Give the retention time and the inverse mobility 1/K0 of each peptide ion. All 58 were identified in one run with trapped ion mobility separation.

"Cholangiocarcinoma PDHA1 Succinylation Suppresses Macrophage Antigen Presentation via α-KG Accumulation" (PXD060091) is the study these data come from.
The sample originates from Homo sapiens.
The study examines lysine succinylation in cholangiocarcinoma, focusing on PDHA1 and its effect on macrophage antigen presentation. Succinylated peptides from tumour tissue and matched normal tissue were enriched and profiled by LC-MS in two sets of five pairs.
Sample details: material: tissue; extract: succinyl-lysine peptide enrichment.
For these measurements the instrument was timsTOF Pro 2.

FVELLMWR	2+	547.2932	54.5	0.888
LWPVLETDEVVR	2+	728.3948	50.8	1.011
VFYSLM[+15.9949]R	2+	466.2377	26.6	0.827
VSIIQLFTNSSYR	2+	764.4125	56.2	1.054
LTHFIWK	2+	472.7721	27.6	0.839
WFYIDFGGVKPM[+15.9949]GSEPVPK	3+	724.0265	50.5	0.906
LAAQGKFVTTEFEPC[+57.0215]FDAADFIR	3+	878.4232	53.1	0.970
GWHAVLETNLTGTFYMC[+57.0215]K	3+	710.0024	48.4	0.901
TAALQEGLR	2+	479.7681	16.6	0.802
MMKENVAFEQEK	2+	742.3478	16.6	1.019
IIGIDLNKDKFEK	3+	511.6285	40.3	0.819
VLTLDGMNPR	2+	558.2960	32.1	0.905
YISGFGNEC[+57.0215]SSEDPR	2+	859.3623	22.8	1.071
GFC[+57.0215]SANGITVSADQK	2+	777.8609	24.0	1.033
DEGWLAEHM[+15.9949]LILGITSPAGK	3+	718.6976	52.8	0.895
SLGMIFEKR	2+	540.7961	29.6	0.905
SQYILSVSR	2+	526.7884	27.4	0.866
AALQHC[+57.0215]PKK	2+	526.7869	6.0	0.867
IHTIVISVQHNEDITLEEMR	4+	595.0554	39.4	0.879
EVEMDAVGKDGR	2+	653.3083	12.1	0.979
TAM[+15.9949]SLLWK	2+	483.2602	31.5	0.825
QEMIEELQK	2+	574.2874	20.0	0.932
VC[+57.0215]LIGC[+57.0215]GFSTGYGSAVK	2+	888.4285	42.1	1.117
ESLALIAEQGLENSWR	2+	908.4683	54.9	1.126
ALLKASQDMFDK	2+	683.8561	27.6	1.021
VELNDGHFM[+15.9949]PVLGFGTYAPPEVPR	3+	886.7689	51.5	1.000
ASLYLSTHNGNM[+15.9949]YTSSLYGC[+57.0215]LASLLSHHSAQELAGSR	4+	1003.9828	53.2	1.123
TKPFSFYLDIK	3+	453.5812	45.0	0.808
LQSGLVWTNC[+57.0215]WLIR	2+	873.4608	56.0	1.107
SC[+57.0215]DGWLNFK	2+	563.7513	39.8	0.895
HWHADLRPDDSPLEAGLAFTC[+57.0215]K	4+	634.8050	42.1	0.912
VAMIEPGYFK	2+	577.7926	38.7	0.919
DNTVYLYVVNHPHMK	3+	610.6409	32.8	0.876
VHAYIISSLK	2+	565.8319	26.7	0.933
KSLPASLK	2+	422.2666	9.8	0.785
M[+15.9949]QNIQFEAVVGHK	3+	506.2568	26.9	0.804
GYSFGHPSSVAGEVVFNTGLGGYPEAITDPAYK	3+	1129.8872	52.0	1.106
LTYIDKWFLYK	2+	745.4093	49.1	1.051
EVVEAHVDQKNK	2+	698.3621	7.0	1.023
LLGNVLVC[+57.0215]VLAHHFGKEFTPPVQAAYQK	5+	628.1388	55.0	0.922
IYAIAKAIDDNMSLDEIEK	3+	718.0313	47.5	0.899
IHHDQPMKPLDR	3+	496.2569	7.4	0.811
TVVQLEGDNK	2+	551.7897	15.9	0.896
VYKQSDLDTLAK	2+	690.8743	18.3	0.989
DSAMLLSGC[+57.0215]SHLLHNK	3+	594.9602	29.5	0.867
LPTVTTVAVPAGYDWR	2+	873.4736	49.2	1.112
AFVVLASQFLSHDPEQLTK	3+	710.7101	52.3	0.982
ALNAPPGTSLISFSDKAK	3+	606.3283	38.2	0.951
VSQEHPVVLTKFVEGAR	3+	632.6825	29.8	0.941
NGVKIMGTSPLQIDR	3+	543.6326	34.1	0.792
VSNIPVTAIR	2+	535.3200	28.0	0.849
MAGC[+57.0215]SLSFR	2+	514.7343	24.9	0.851
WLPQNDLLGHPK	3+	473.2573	31.6	0.779
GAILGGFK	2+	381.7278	28.7	0.745
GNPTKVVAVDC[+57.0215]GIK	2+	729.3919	18.4	1.015
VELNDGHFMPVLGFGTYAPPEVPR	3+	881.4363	54.5	0.971
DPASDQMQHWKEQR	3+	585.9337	15.8	0.825
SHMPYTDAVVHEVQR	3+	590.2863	23.5	0.895